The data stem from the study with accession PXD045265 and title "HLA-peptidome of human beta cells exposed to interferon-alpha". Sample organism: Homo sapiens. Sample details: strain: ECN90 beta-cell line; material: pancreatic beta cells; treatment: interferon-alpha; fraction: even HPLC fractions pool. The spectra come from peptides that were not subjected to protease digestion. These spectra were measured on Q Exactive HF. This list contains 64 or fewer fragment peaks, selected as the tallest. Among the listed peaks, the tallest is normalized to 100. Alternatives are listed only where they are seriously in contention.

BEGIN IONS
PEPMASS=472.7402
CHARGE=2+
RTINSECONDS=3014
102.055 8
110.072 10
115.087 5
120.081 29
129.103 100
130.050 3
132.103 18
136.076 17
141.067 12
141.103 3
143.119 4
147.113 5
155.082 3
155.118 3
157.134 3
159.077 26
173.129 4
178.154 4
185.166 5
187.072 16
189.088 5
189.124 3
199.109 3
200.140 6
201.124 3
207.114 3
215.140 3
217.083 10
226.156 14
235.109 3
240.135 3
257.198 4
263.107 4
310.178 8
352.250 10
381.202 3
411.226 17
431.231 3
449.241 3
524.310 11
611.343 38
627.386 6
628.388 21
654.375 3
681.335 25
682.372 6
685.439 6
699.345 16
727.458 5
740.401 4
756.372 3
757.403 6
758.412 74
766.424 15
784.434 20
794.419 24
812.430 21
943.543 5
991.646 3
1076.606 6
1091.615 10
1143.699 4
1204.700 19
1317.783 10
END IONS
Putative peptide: GEFSITYK, probability 99%
Modified residues: none | Monoisotopic mass: 943.4651 Da | Intensity explained: 48% | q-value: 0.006 | Species: Homo sapiens
Peaks accounted for: y1-H2O 129.103, y6 758.412, y5 611.343, imm(F) 120.081, a2 159.077, imm(Y) 136.076, y3 411.226, b2 187.072, y4 524.310, y2 310.178, imm(E) 102.055, y1 147.113, y6-H2O 740.401, int FSIT 449.241